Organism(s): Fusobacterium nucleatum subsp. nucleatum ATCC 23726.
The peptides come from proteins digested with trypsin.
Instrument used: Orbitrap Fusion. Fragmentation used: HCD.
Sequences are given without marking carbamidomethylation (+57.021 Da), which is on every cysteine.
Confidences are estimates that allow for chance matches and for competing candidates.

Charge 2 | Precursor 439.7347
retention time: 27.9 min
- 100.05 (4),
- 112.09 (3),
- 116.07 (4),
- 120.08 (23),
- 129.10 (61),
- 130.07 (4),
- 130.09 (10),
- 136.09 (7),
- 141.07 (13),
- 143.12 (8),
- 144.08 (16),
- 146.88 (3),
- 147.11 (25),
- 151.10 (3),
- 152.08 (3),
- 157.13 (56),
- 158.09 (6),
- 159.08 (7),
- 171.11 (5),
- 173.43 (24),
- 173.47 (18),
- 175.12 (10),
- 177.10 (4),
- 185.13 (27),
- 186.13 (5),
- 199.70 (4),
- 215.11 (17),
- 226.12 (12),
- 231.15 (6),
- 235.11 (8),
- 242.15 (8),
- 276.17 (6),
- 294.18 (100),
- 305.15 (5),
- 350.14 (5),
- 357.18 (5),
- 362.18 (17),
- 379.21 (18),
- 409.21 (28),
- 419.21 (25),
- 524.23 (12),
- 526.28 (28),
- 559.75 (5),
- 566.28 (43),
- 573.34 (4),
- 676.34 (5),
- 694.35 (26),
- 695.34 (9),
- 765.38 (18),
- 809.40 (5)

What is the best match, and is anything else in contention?
LAGLDN[Deamidated]FK (confidence 0.99)

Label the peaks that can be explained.
immonium F: 120.08
y1-H2O: 129.10
y1-NH3: 130.09
internal GL-CO: 143.12
y1: 147.11
a2: 157.13
internal GL: 171.11
b2: 185.13
b3: 242.15
y2-H2O: 276.17
y2: 294.18
y3: 409.21
y4: 524.23
y6-H2O: 676.34
y6: 694.35
y7: 765.38

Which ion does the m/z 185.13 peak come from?
m/z 185.13 is b2: the first 2 residues (LA), charge 1+.

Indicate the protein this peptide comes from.
Autotransporter beta-domain protein (HMPREF0397_2106, D5RFX1), residues 105 to 112.

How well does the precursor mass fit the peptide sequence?
From the calculated m/z, 439.7345, an error of +0.4 ppm follows.